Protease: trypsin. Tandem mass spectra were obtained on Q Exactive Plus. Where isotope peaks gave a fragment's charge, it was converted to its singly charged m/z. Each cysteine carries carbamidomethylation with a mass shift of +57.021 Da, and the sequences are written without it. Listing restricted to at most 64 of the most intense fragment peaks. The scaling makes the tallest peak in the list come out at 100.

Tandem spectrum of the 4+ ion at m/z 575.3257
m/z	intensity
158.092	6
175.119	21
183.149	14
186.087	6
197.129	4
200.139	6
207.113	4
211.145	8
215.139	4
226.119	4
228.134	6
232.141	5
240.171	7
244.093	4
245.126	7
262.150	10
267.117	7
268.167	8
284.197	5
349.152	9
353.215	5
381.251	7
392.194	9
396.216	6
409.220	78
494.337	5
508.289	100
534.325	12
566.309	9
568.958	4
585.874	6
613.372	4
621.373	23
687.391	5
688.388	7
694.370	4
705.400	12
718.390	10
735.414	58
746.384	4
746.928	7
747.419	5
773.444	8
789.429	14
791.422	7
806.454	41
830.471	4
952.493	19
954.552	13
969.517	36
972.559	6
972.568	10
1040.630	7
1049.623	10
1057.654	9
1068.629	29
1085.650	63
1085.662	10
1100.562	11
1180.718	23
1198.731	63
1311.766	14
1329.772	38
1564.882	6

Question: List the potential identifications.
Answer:
- QKHPTIPIGLLMYANLVFSR (confidence 99%)

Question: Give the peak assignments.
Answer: 175.12 -> y1 +R, 262.15 -> y2 +S, 409.22 -> y3 +F, 508.29 -> y4 +V, 621.37 -> y5 +L, 735.41 -> y6 +N, 806.45 -> y7 +A, 969.52 -> y8 +Y, 1100.56 -> y9 +M, 705.40 -> b6, 972.56 -> b9 +PIG, 1085.65 -> b10 +L, 1198.73 -> b11 +L, 1329.77 -> b12 +M, 746.93 -> b13++ +Y, 158.09 -> y1-NH3, 245.13 -> y2-NH3, 392.19 -> y3-NH3, 718.39 -> y6-NH3, 789.43 -> y7-NH3, 952.49 -> y8-NH3, 687.39 -> b6-H2O, 954.55 -> b9-H2O, 1068.63 -> b10-NH3, 534.33 -> b10-H2O++, 1180.72 -> b11-H2O, 1311.77 -> b12-H2O, 1057.65 -> a10, 183.15 -> int. IP-CO, 186.09 -> int. AN, 197.13 -> int. TI-H2O, 200.14 -> int. NL-CO, 211.15 -> int. IP, 215.14 -> int. TI, 228.13 -> int. NL, 268.17 -> int. PIG, 284.20 -> int. IGL, 349.15 -> int. YAN, 381.25 -> int. IPIG, 494.34 -> int. PIGLL